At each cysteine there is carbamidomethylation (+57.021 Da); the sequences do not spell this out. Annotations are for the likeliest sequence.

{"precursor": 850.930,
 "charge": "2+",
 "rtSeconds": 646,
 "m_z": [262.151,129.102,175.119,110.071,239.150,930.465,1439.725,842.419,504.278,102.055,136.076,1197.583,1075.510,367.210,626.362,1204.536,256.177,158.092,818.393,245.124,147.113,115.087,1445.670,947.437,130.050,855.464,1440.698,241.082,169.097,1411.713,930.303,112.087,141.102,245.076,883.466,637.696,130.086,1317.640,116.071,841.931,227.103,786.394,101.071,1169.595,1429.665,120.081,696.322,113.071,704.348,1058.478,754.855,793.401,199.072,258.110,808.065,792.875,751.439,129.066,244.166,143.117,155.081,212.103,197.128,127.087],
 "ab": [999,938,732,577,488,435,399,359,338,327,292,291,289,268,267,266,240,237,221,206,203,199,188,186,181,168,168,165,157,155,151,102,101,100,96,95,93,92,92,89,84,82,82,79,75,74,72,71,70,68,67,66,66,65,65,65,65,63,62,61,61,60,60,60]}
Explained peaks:
262.151 → y2
175.119 → y1
239.150 → b2-NH3
1439.725 → b12
842.419 → precursor-NH3²⁺
504.278 → y4
102.055 → E immonium
1197.583 → b10
1075.510 → y9
367.210 → b3-NH3
626.362 → b5
1204.536 → y10
256.177 → b2
158.092 → y1-NH3
818.393 → y7
245.124 → y2-NH3
1445.670 → y12
947.437 → y8
855.464 → a7
1411.713 → a12
112.087 → R-NH3 immonium
883.466 → b7
1317.640 → y11
841.931 → precursor-H2O²⁺
101.071 → Q immonium
1169.595 → a10
704.348 → y6
1058.478 → y9-NH3
258.110 → int EQ
792.875 → y13-NH3²⁺
Best hit: VRQLEQENAELESR, probability 99%
Calculated mass: 1699.8489 Da; Matched intensity: 59%; Species: Homo sapiens

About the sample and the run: The sample derives from Homo sapiens. Recorded for this sample: material: peripheral blood mononuclear cells; treatment: untreated control; extract: nuclear proteins; method: Q Exactive LC-MS/MS. The digestion used trypsin. Method used for fragmentation: HCD.